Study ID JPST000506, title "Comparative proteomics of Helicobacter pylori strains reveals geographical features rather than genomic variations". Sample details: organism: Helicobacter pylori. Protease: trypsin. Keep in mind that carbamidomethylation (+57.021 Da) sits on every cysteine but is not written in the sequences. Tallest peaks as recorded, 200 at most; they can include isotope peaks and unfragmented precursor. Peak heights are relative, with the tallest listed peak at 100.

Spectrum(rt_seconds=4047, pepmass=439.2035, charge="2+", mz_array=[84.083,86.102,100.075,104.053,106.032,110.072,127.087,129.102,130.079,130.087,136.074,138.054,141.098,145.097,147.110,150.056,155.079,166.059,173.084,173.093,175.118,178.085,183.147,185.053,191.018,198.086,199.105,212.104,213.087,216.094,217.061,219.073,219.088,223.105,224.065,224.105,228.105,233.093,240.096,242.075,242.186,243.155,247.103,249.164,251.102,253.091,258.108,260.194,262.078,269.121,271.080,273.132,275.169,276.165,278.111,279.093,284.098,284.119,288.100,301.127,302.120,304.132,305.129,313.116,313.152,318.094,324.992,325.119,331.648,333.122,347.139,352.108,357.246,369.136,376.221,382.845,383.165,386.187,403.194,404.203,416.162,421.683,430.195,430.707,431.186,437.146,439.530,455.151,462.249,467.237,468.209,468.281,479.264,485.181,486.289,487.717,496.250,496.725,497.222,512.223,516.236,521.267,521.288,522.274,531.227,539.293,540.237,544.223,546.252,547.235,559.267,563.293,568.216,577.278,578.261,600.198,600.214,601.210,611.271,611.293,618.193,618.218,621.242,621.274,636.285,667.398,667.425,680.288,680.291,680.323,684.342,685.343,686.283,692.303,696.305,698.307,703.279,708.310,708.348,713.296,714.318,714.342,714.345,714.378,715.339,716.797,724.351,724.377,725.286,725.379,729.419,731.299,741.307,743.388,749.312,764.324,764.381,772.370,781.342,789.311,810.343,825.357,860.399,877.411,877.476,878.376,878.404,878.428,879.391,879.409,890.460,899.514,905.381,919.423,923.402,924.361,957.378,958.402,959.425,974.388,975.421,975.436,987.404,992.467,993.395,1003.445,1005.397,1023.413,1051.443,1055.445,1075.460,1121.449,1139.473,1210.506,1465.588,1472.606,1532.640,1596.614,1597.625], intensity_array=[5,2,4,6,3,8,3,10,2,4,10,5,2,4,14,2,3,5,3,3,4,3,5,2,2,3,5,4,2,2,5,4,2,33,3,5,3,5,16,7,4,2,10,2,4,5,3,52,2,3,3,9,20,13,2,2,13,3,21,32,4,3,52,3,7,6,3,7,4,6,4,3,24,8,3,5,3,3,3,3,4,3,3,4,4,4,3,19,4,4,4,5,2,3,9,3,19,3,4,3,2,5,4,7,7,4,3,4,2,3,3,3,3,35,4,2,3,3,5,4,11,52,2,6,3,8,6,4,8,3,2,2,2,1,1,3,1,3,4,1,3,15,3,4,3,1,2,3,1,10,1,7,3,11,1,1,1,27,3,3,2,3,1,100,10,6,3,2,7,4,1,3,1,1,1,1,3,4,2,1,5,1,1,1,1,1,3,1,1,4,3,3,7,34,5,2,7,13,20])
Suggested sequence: YHDSDLK (0.95)
PTMs: none
Chemical formula: C38H56N10O14
Calculated monoisotopic mass: 876.3977 Da
Matched intensity: 23%
Cleavages seen: 5 of 6
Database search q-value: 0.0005
Order not fixed by the main ion series: S4-D5
Annotation:
110.07: imm H
129.10: y1-H2O
130.09: y1-NH3
136.07: imm Y
147.11: y1
242.19: y2-H2O
260.19: y2
273.13: a2
301.13: b2
416.16: b3
430.20: parent-H2O++
455.15: HDSD internal
462.25: y4
485.18: b4-H2O
559.27: y5-H2O
577.28: y5
600.20: b5-H2O
618.22: b5
713.30: b6-H2O
714.34: y6
715.34: y6 isotope
731.30: b6